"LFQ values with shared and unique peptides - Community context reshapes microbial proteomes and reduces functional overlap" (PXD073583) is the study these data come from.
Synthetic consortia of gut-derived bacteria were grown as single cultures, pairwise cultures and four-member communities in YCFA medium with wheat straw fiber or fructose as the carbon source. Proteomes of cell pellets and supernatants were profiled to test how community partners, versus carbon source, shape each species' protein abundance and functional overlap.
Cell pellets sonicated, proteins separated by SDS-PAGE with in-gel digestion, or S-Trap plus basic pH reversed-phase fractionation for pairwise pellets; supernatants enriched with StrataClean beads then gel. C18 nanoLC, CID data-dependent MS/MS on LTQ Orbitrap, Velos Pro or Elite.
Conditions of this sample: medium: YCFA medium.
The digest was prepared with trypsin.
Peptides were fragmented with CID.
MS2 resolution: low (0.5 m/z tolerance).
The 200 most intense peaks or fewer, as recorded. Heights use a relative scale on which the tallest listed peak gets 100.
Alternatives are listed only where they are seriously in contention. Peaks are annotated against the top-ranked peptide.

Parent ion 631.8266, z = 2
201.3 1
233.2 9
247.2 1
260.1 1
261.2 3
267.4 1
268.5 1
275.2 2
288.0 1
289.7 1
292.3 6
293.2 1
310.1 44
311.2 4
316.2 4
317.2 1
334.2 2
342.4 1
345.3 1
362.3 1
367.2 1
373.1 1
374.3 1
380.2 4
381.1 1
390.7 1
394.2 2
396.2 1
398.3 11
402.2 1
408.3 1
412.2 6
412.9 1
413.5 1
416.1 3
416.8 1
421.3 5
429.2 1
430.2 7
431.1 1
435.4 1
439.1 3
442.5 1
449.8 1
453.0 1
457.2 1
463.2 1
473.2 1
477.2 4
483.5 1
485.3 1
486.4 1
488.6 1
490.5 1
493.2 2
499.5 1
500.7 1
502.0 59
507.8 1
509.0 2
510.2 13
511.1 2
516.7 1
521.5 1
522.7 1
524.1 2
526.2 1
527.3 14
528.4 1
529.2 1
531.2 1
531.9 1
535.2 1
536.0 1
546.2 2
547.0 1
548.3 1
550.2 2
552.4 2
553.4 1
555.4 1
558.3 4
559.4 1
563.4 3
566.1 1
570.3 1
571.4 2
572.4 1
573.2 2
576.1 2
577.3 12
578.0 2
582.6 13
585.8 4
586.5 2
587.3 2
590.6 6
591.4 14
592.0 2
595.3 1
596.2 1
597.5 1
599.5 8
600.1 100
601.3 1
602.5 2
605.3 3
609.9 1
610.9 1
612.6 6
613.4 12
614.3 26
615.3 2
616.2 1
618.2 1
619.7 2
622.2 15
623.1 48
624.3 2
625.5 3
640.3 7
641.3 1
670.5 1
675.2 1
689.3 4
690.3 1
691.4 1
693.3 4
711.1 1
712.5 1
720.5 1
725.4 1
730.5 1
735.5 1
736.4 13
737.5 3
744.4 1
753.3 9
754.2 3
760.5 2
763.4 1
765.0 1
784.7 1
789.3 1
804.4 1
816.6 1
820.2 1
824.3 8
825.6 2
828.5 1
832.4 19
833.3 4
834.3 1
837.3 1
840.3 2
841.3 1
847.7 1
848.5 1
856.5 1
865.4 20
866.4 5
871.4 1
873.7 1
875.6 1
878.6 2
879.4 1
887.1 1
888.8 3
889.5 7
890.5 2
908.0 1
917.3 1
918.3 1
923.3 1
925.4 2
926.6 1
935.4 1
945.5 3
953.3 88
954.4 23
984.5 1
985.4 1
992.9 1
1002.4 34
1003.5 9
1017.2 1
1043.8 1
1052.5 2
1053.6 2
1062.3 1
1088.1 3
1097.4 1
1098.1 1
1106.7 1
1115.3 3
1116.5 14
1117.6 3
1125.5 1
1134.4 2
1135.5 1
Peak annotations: 953.3 b8 | 502.0 y8²⁺ | 310.1 y2 | 1002.4 y8 | 954.4 b8 isotope | 865.4 y7 | 622.2 b5-H2O | 527.3 b4 | 1116.5 b9 | 510.2 y4 | 736.4 y6 | 398.3 b3 | 753.3 b6 | 1003.5 y8 isotope | 233.2 a2 | 824.3 b7 | 640.3 b5 | 866.4 y7 isotope | 380.2 b3-H2O | 558.3 y9²⁺ | 439.1 y3 | 737.5 y6 isotope | 605.3 y5-H2O | 261.2 b2 | 1117.6 b9 isotope | 754.2 b6 isotope | 925.4 a8 | 511.1 y4 isotope | 528.4 b4 isotope | 381.1 b3-H2O isotope | 641.3 b5 isotope
Match: M(ox)IHEIIAEYK, 0.99
Molecular formula: C57H91N13O17S; Calculated mass: 1261.6377 Da; Precursor mass error: +0.8 ppm; Share of listed intensity explained: 46%; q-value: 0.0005; From protein: Putative endopeptidase (SAMN02745229_03745, A0A1M6EM26); Residues: 392-401; Taxon: Butyrivibrio fibrisolvens; Neutral mass: 1261.639 Da; Order not shown by the fragments: none